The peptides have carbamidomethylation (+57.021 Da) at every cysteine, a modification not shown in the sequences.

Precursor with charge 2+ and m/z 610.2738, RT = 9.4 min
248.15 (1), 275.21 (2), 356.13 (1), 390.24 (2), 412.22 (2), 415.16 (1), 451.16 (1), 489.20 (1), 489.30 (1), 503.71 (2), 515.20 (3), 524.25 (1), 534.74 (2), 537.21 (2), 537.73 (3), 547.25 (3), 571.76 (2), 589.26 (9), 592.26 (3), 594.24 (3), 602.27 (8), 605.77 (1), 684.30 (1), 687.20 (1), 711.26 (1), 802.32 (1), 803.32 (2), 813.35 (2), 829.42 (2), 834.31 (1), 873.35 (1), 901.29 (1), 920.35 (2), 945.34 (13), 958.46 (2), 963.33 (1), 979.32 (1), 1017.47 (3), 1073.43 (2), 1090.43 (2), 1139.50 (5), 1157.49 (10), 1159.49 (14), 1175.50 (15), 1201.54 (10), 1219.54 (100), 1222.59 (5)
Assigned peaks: prec (1219.54) | b8 (945.34) | y2 (275.21) | b9 (1073.43) | b9++ (537.21) | y3 (390.24) | y8 (958.46) | y4 (489.30)
What it could be:
1) CTEGFNVDKK and a sodium ion in place of a proton (+21.982 Da), position not fixed by the fragments - 40%
2) other - 60%
Observed mass: 1218.533 Da

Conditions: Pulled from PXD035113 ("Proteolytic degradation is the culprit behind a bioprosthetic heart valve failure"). Sample from Homo sapiens. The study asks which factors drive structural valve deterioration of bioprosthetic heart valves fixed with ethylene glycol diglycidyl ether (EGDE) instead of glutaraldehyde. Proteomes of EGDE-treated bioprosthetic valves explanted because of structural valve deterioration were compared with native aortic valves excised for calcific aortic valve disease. The digestion used trypsin. The experiment used maXis as its mass spectrometer.